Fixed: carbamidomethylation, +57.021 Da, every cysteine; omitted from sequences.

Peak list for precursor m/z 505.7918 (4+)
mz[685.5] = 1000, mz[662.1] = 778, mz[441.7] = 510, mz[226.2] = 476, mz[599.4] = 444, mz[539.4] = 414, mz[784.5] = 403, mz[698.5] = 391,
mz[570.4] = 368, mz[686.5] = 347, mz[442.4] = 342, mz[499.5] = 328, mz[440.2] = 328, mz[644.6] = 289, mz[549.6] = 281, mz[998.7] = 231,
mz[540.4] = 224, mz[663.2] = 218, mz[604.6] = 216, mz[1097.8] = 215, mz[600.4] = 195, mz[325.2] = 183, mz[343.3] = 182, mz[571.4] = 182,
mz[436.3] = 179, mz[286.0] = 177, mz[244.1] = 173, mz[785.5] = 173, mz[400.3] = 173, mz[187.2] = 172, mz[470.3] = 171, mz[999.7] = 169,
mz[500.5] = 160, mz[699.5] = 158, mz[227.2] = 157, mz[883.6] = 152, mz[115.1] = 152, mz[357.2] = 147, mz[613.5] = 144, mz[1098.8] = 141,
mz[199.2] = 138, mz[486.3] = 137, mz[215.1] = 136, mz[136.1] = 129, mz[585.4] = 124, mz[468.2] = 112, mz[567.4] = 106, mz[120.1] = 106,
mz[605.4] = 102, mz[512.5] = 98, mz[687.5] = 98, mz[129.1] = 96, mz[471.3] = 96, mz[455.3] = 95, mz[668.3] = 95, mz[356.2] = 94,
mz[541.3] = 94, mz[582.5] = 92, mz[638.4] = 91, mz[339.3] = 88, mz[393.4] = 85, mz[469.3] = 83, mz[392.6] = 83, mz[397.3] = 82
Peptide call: DKIIEVPQVDVVDAVRPK (99%)
PTMs: none | Formula: C90H154N24O28 | Precursor error: +0.8 ppm | Matched intensity: 60% | Source protein: Alveolin domain containing intermediate filament IMC6 (IMC6, S8F8Q1) | Location: 142-159 | Precursor neutral mass: 2019.138 Da | Residues whose order the peaks leave open: D1-I3, I4-E5, R16-K18
Fragment matches:
y6: 685.5
y12^2+: 662.1
y12^3+: 441.7
b2-H2O or y2-H2O: 226.2
b5: 599.4
y7: 784.5
b6: 698.5
y5: 570.4
y6 isotope: 686.5
y8^2+ or a4: 442.4
y4: 499.5
y10^2+: 549.6
y9: 998.7
y10: 1097.8
b5 isotope: 600.4
y6^2+: 343.3
y5^2+: 286.0
b2 or y2: 244.1
y7 isotope: 785.5
y3: 400.3
y9 isotope: 999.7
b6 isotope: 699.5
y8: 883.6
b3: 357.2
y11^2+: 613.5
y10 isotope: 1098.8
b3-H2O: 339.3

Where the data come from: Taxonomy: Toxoplasma gondii. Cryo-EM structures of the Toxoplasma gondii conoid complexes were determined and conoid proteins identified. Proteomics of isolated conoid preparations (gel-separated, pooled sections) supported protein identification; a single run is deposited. The protease here was trypsin. Data were collected on Orbitrap Eclipse. Fragment m/z values are accurate only to about 0.5.